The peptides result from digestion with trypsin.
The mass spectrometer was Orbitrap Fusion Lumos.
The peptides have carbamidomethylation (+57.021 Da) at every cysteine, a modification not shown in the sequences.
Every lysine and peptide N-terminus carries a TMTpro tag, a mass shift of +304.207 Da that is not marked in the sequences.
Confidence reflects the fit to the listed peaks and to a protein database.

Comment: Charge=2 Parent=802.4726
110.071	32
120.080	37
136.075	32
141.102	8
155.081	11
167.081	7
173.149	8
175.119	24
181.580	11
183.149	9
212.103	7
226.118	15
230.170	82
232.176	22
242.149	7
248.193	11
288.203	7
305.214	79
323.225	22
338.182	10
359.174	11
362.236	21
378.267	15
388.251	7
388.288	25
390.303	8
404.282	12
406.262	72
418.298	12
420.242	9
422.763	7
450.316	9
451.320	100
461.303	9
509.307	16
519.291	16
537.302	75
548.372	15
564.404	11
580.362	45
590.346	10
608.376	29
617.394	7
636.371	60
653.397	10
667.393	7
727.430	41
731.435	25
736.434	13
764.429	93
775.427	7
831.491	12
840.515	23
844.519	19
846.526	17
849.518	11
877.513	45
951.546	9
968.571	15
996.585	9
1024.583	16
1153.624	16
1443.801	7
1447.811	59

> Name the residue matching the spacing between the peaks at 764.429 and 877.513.
The spacing of 113.084 matches leucine or isoleucine (L/I), whose residue mass is 113.084.

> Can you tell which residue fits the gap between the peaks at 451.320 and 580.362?
The gap equals 129.042 and corresponds to glutamate (E), which has a residue mass of 129.043.

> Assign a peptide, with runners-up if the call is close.
TMVQLFEK (0.99)

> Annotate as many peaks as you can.
451.320 y1+ | 580.362 y2+ | 727.430 y3+ | 840.515 y4+ | 968.571 y5+ | 406.262 b1+ | 537.302 b2+ | 636.371 b3+ | 764.429 b4+ | 877.513 b5+ | 1024.583 b6+ | 1153.624 b7+ | 951.546 y5-NH3+ | 519.291 b2-H2O+ | 378.267 a1+ | 509.307 a2+ | 608.376 a3+ | 736.434 a4+ | 849.518 a5+ | 996.585 a6+ | 242.149 internal QL | 359.174 internal MVQ | 120.080 F immonium | 305.214 cleaved tag

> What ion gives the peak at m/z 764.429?
m/z 764.429 is identified as b4+, representing the first 4 residues (TMVQ), charge 1+.

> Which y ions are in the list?
y1, y2, y3, y4 and y5.